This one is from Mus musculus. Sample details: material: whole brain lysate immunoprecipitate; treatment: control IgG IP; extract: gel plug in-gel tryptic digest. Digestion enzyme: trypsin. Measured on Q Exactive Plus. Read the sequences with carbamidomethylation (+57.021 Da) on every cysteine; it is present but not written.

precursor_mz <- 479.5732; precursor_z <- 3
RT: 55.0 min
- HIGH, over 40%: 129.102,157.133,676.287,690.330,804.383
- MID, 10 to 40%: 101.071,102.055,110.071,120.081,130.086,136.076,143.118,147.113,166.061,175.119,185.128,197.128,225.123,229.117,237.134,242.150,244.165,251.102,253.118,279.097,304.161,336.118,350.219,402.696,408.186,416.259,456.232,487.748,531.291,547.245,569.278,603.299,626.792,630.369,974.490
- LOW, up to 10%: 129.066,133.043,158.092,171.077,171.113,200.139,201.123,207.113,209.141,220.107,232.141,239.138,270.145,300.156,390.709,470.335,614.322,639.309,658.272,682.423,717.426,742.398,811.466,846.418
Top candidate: ALDYGLKENEER
Conf.: high
Formula: C61H97N17O23
Monoisotopic mass: 1435.6943 Da
Precursor error: +2.4 ppm
Matched intensity: 42%
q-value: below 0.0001
Source protein: Spire type actin nucleation factor 1 (Spire1, A0A5H1ZRL1)
Protein positions: 122-133
Organism: Mus musculus
Order not shown by the fragments: A1-L2, G5-L6, N9-E10
Labelled peaks:
a2	157.13
y5	676.29
y6	804.38
y1	175.12
internal DYG	336.12
imm. Y	136.08
b2	185.13
y9^2+	569.28
y2	304.16
y10^2+	626.79
y4	547.25
y8	974.49
y8^2+	487.75
y6^2+	402.70
imm. E	102.06
b3	300.16
y5-18	658.27
y1-17	158.09